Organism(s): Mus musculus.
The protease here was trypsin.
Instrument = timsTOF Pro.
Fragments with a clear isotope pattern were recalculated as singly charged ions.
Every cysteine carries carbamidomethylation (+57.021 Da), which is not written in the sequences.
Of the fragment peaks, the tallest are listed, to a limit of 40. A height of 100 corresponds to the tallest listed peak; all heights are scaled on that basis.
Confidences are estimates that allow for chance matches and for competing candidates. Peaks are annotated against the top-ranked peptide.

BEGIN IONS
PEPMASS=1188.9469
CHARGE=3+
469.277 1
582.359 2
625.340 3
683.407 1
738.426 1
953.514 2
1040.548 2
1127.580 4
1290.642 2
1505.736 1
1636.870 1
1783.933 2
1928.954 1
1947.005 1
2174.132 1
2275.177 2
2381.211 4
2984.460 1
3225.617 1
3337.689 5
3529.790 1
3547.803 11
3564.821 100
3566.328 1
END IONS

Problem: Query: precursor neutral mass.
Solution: The expression (m/z − 1.00728) × 3 evaluates to 3563.819 Da.

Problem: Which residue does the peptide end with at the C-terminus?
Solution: Arginine (R)

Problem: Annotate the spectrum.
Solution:
y5	625.340
y6 +I	738.426
y9 +GSA	953.514
y10 +S	1040.548
y11 +S	1127.580
y12 +Y	1290.642
y14 +NT	1505.736
y17 +FYL	1928.954
y21	2381.211
y30	3337.689
b5	469.277
b6 +L	582.359
b7 +T	683.407
b15	1636.870
b16 +F	1783.933
b17 +Y	1947.005
b19 +LN	2174.132
b20 +T	2275.177
prec	3564.821

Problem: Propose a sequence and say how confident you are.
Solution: VQIGALTYSNHPEILFYLNTYSSGSAIAEHLR
Certainty: secure, 99%

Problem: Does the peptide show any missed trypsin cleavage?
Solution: Missed sites: 0.

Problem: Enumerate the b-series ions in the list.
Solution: b5, b6, b7, b15, b16, b17, b19 and b20.

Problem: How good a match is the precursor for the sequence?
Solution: Calculated m/z 1188.9422 implies an error of +3.9 ppm.

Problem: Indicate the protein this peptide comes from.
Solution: Collagen alpha-5(VI) chain (Col6a5, A6H584), residues 883 to 914.